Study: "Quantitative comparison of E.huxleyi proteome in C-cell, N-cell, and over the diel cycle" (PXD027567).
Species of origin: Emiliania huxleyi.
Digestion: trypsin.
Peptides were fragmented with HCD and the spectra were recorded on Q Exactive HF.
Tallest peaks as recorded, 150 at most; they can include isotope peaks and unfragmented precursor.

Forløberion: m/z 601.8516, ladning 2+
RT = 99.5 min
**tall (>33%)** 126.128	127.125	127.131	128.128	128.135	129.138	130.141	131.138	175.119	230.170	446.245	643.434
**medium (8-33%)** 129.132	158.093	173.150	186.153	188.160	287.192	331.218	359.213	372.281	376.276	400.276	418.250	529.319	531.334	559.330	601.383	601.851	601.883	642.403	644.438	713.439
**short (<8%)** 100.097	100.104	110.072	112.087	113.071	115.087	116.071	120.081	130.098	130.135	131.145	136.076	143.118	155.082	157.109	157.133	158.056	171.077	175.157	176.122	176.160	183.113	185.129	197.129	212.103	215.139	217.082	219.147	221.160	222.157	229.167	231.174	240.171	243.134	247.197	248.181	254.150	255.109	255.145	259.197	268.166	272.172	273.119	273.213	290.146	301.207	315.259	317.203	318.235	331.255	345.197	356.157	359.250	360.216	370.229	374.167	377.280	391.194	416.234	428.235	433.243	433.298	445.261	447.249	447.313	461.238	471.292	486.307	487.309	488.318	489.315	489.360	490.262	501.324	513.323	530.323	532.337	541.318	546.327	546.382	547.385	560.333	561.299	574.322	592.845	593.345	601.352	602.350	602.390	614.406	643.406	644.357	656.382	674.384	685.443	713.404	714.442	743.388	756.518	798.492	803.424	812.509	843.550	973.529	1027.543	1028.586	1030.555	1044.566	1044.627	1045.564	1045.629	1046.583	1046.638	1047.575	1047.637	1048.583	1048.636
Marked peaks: 175.119 [y1 +R]; 290.146 [y2 +D]; 391.194 [y3 +T]; 490.262 [y4 +V]; 561.299 [y5 +A]; 674.384 [y6 +L]; 803.424 [y7 +E]; 287.192 [b1 +[TMT6plex]-G]; 400.276 [b2 +I]; 529.319 [b3 +E]; 642.403 [b4 +L]; 713.439 [b5 +A]; 812.509 [b6 +V]; 1028.586 [b8 +TD]; 157.109 [y1-H2O]; 158.093 [y1-NH3]; 273.119 [y2-NH3]; 374.167 [y3-NH3]; 259.197 [a1]; 372.281 [a2]; 501.324 [a3]; 614.406 [a4]; 685.443 [a5]; 592.845 [prec-H2O++]; 601.851 [prec++]; 112.087 [Imm-R-NH3]; 230.170 [intact tag]; 126.128 [reporter ion]; 127.125 [reporter ion]; 127.131 [reporter ion]; 128.128 [reporter ion]; 128.135 [reporter ion]; 129.132 [reporter ion]; 129.138 [reporter ion]; 130.135 [reporter ion]; 130.141 [reporter ion]; 131.138 [reporter ion]; 131.145 [reporter ion]; 176.122 [y1 isotope]; 231.174 [intact tag isotope]; 530.323 [b3 isotope]; 593.345 [prec-H2O++ isotope]; 602.350 [prec++ isotope]; 643.406 [b4 isotope]; 714.442 [b5 isotope]
Match: [TMT6plex]-GIELAVTDR (0.99)
Modified residues: a TMT 6/10/11-plex tag on the N-terminus; Formula: C49[13C]4H92N13[15N]O17; Monoisotopic mass: 1201.6869 Da; Error: +1.4 ppm; Bond coverage: 8 of 8; Organism: Emiliania huxleyi